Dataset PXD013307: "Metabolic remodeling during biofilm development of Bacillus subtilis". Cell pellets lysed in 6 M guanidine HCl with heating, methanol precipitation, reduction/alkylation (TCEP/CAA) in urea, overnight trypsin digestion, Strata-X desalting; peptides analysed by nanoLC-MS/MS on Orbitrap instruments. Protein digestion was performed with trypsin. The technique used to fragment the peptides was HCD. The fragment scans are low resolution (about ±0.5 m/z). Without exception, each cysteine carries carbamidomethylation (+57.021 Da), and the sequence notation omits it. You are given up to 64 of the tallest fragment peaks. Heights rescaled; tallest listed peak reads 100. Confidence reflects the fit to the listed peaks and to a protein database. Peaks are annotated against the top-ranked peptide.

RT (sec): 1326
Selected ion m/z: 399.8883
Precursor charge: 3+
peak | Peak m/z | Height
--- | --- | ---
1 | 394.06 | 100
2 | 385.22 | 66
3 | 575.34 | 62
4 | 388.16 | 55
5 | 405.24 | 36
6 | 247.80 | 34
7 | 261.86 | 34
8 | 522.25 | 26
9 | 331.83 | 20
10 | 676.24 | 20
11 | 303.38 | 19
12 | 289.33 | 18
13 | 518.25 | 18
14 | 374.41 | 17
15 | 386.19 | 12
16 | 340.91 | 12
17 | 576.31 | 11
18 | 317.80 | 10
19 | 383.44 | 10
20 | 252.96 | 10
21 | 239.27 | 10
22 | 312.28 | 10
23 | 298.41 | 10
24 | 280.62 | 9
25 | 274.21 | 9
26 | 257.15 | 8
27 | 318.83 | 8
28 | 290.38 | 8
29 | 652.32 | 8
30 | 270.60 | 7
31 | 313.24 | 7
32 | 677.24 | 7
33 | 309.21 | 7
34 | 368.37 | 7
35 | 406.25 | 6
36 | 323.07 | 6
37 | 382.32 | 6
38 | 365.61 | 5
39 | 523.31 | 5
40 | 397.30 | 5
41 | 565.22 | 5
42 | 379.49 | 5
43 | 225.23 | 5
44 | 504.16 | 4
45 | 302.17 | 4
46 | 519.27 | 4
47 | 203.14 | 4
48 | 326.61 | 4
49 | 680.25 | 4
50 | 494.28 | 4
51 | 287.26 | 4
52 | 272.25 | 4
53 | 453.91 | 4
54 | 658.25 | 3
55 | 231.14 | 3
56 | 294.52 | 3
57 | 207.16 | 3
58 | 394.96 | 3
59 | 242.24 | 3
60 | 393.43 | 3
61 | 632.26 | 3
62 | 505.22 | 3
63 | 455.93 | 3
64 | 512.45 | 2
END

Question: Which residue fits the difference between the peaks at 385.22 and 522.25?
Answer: A gap of 137.03 fits histidine (H), residue mass 137.06.

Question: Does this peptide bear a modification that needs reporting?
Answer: No.

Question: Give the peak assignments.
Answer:
m/z 242.24: a_2
m/z 257.15: y_2-NH3
m/z 261.86: b_4++
m/z 274.21: y_2
m/z 312.28: b_5++
m/z 331.83: b_6-H2O++
m/z 340.91: b_6++
m/z 385.22: b_3
m/z 386.19: b_3 isotope
m/z 388.16: y_3-NH3 or b_7-H2O++
m/z 394.06: precursor-H2O+++
m/z 405.24: y_3
m/z 406.25: y_3 isotope
m/z 518.25: y_4
m/z 519.27: y_4 isotope
m/z 522.25: b_4
m/z 523.31: b_4 isotope
m/z 575.34: y_5
m/z 576.31: y_5 isotope
m/z 676.24: y_6
m/z 677.24: y_6 isotope
m/z 680.25: b_6

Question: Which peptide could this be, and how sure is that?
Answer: RIDHTGIMVR
Chance of being right: 99%

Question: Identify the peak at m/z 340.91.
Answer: m/z 340.91 represents b_6++, namely the first 6 residues (RIDHTG), charge 2+.

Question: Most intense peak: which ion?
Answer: The peak at m/z 394.06 is precursor-H2O+++: the whole peptide after loss of water.